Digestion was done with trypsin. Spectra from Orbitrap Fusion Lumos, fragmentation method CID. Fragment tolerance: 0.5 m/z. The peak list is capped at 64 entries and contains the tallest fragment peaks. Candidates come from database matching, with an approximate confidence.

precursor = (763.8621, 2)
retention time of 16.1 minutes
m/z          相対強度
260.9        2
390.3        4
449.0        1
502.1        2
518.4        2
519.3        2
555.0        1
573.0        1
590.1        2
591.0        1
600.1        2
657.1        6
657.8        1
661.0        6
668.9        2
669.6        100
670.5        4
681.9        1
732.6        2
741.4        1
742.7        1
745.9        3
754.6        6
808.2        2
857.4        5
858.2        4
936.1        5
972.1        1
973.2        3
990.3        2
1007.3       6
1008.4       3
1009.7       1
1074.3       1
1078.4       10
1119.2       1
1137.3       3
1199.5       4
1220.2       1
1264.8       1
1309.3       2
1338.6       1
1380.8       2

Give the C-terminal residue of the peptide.
Residue: lysine (K).

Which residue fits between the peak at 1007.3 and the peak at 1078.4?
With a residue mass of 71.0, alanine (A) matches the gap of 71.1.

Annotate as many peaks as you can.
y4: 390.3
y8: 808.2
y10: 1007.3
y11: 1078.4
y13²⁺: 669.6
b11: 1137.3
parent-H2O²⁺: 754.6

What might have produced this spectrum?
STPYAAQM[Oxidation]AAETAAK - 99%

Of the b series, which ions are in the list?
b11.